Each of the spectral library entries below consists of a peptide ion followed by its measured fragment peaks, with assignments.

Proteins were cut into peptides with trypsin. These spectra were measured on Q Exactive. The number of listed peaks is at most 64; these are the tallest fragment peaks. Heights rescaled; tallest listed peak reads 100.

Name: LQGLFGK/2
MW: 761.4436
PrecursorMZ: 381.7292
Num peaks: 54
56.0504 1
69.0706 1
72.0816 6
74.0608 5
80.5850 2
80.5874 2
80.5905 2
80.5943 3
80.5986 1
84.0453 4 immonium Q-NH3
84.0813 10 immonium K-NH3
86.0971 100 immonium L/I
101.0716 4 immonium Q
110.0718 4
120.0812 29 immonium F
129.1028 11 y1-H2O
130.0869 3 y1-NH3
131.1183 15
136.0759 4
139.1238 6
143.1181 4 internal GL-CO
147.1131 8 y1
171.1134 2 internal GL
175.1193 4
177.1029 1
186.1245 3 y2-H2O
187.1085 1 y2-NH3
199.1814 1
199.9038 4
204.1347 17 y2
208.0979 3
221.1291 18
225.1241 4 b2-NH3
228.1352 2
233.1659 3
242.1512 3 b2
249.1241 2
288.2039 1
299.1718 5 b3
316.1839 3
317.1770 1
318.1821 1 internal GLF
351.2031 21 y3
375.2036 1 internal GLFG
401.2216 2
402.2453 6
464.2880 1 y4
515.3307 24
521.3088 20 y5
631.3579 2
632.3406 17 y6-NH3
649.3737 3 y6
650.3630 1
662.4028 5
Conf.: firm, 99%